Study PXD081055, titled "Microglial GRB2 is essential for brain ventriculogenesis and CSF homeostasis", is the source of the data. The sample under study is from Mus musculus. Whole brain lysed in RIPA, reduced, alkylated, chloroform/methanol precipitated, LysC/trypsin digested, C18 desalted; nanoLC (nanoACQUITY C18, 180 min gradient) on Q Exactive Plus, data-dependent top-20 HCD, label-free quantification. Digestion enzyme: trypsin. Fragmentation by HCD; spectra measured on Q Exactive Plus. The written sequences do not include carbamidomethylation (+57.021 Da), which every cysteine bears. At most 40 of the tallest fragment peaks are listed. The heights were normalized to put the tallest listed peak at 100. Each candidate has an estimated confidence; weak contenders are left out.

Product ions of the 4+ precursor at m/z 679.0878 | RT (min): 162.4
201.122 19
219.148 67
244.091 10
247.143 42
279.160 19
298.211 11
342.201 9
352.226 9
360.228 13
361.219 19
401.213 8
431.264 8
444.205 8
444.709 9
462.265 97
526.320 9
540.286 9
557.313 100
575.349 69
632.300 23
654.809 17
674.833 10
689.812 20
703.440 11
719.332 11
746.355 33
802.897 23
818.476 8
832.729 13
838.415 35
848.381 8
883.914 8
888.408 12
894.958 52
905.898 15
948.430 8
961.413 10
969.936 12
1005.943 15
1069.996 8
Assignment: SLQDIIAILGMDELSEEDKLTVSR with a calcium ion in place of two protons (+37.947 Da); the site is not settled 0.40
Fragment matches:
* 462.265 = y4
* 575.349 = y5
* 838.415 = y22+++
* 201.122 = b2
* 361.219 = y3
* 703.440 = y6
* 298.211 = IIA internal
* 674.833 = parent-NH3++++
* 342.201 = DII internal
* 352.226 = y6++
* 818.476 = y7
* 1069.996 = b19++
* 444.205 = b4